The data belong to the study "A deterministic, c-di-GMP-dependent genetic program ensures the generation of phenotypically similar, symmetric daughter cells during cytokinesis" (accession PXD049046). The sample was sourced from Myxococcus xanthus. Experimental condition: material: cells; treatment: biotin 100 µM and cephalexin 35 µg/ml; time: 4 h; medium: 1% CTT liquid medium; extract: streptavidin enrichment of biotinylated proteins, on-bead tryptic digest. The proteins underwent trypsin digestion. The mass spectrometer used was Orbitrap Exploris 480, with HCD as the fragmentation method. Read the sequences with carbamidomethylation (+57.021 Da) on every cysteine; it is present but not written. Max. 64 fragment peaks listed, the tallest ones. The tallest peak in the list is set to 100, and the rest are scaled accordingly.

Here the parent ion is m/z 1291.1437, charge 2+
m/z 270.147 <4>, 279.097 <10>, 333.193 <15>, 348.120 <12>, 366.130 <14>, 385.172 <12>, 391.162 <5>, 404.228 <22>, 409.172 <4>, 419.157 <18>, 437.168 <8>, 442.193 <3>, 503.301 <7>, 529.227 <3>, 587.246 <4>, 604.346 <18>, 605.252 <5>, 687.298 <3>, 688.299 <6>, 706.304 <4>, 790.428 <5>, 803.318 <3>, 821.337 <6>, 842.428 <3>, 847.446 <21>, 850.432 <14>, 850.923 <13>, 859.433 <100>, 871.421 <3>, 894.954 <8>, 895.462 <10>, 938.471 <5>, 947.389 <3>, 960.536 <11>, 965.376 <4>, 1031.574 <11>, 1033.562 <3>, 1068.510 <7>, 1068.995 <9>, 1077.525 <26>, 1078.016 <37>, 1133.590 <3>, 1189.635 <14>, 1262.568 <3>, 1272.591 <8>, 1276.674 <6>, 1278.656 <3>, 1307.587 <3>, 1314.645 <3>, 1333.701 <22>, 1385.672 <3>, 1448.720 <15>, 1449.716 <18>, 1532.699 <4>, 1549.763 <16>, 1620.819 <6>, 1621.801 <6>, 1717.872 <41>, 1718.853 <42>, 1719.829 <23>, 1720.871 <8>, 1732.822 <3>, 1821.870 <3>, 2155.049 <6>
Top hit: LTGRYDSAPATDGSGTALGWTVAWK
Reliability: 99%
Precursor mass error: +4.6 ppm
Intensity explained: 69%
Bond coverage: 18 of 24
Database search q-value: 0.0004
From protein: Streptavidin (P22629)
Location: 80-104
Taxon: Streptomyces avidinii
Order not shown by the fragments: L1-R4, Y5-D6, G15-T16, W24-K25
What each peak is:
m/z 270.147 <4> int. PAT, 279.097 <10> int. YD, 333.193 <15> y2, 348.120 <12> int. YDS-H2O, 366.130 <14> int. YDS, 385.172 <12> int. PATD, 391.162 <5> ?, 404.228 <22> y3, 409.172 <4> ?, 419.157 <18> ?, 437.168 <8> int. YDSA, 442.193 <3> int. PATDG, 503.301 <7> y4, 529.227 <3> int. PATDGS, 587.246 <4> ?, 604.346 <18> y5, 605.252 <5> ?, 687.298 <3> ?, 688.299 <6> ?, 706.304 <4> ?, 790.428 <5> y6, 803.318 <3> ?, 821.337 <6> ?, 842.428 <3> ?, 847.446 <21> y7, 850.432 <14> y17-H2O 2+, 850.923 <13> y17-NH3 2+, 859.433 <100> y17 2+, 871.421 <3> ?, 894.954 <8> y18 2+, 895.462 <10> y18 2+ M+1, 938.471 <5> y19 2+, 947.389 <3> ?, 960.536 <11> y8, 965.376 <4> ?, 1031.574 <11> y9, 1033.562 <3> ?, 1068.510 <7> y21-H2O 2+, 1068.995 <9> y21-NH3 2+, 1077.525 <26> y21 2+, 1078.016 <37> ?, 1133.590 <3> ?, 1189.635 <14> y11, 1262.568 <3> ?, 1272.591 <8> ?, 1276.674 <6> y12, 1278.656 <3> ?, 1307.587 <3> ?, 1314.645 <3> ?, 1333.701 <22> y13, 1385.672 <3> ?, 1448.720 <15> y14, 1449.716 <18> y14 M+1, 1532.699 <4> b16-H2O, 1549.763 <16> y15, 1620.819 <6> y16, 1621.801 <6> ?, 1717.872 <41> y17, 1718.853 <42> ?, 1719.829 <23> ?, 1720.871 <8> ?, 1732.822 <3> ?, 1821.870 <3> ?, 2155.049 <6> ?